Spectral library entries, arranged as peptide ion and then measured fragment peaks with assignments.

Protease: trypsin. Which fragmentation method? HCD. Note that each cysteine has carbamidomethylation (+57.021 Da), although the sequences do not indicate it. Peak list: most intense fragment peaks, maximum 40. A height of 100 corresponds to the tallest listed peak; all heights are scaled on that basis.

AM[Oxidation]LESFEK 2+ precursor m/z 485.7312
147.11	33	y1
149.07	10	?
155.08	26	b2-CH4SO
187.11	9	?
197.13	5	?
202.05	43	?
204.13	10	?
207.11	9	int. SF-CO
215.14	5	int. LE-CO
218.15	6	?
219.08	42	b2
230.08	11	?
235.11	10	int. SF
240.13	6	?
243.13	10	int. LE
249.16	16	?
258.14	25	y2-H2O
276.15	21	y2
277.12	6	int. FE
312.15	5	int. LES-H2O
330.16	6	int. LES
364.15	11	int. ESF
418.21	17	?
423.22	15	y3
429.72	41	?
453.73	29	parent-CH4SO²⁺
510.25	46	y4
583.31	9	?
621.29	14	y5-H2O
631.31	6	b6-CH4SO
639.30	41	y5
646.35	9	?
659.38	6	?
692.36	19	?
693.37	10	?
711.40	27	?
752.38	100	y6
761.38	32	?
822.44	6	?
839.46	10	?
Chance of being right: 99%

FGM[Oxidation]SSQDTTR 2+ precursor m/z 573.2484
142.16	2	?
158.09	2	y1-NH3
158.96	3	?
175.12	14	y1
177.10	5	a2
182.84	2	?
188.04	6	?
205.06	7	int. GM[Oxidation]
205.10	16	b2
226.12	3	?
238.51	3	?
244.16	4	?
248.16	4	?
251.75	3	?
273.69	3	?
276.17	6	y2
288.13	3	b3-CH4SO
301.19	6	?
352.13	8	b3
377.21	25	y3
388.68	4	y7-H2O²⁺
439.20	4	?
458.72	4	?
458.81	4	?
467.71	7	?
492.24	23	y4
602.26	5	?
620.30	24	y5
689.32	4	y6-H2O
707.33	37	y6
753.32	4	?
776.36	15	y7-H2O
777.35	5	?
784.40	6	?
794.36	100	y7
800.40	5	?
877.40	8	y8-CH4SO
934.42	24	y9-CH4SO
998.42	18	y9
1128.19	4	?
Chance of being right: 99%

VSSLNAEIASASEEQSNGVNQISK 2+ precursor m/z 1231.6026
186.09	12	int. NA
234.14	33	y2
256.13	28	b3-H2O
315.13	11	int. NAE
347.23	9	y3
428.22	12	int. LNAE
473.23	22	?
484.24	10	b5-NH3
527.28	10	?
555.28	13	b6-NH3
572.30	29	b6
584.26	8	?
589.33	61	y5
602.28	11	?
684.33	23	b7-NH3
701.35	30	b7
745.42	26	y7
768.39	8	?
814.43	9	b8
859.46	35	y8
946.50	36	y9
1057.53	10	y10-NH3
1074.54	12	y10
1203.59	27	y11
1332.64	11	y12
1333.63	10	?
1419.66	47	y13
1420.68	48	?
1490.72	39	y14
1559.76	8	?
1560.70	9	y15-NH3
1577.73	64	y15
1578.75	68	?
1631.77	26	y16-NH3
1632.75	22	?
1648.77	100	y16
1761.84	34	y17
1890.87	9	y18
1891.93	25	?
1892.87	21	?
Chance of being right: 99%

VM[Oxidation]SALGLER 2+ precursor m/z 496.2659
147.11	11	?
155.12	8	?
166.09	62	?
175.12	22	y1
183.11	15	b2-CH4SO
197.13	4	?
201.12	9	?
229.12	4	?
230.08	7	?
235.07	9	?
244.09	4	?
247.11	19	b2
249.16	24	?
277.16	3	?
284.13	3	?
315.20	14	?
357.18	4	?
374.19	15	?
395.20	16	?
414.73	4	?
453.17	4	?
464.27	10	parent-CH4SO²⁺
474.27	35	y4
487.22	3	?
506.24	4	?
524.24	29	?
587.35	29	y5
602.32	10	?
637.33	26	?
658.38	22	y6
715.40	14	?
727.41	8	y7-H2O
745.42	100	y7
748.36	12	?
755.40	8	?
765.39	25	?
828.46	15	?
880.42	27	?
892.46	4	y8
967.53	4	?
Chance of being right: 99%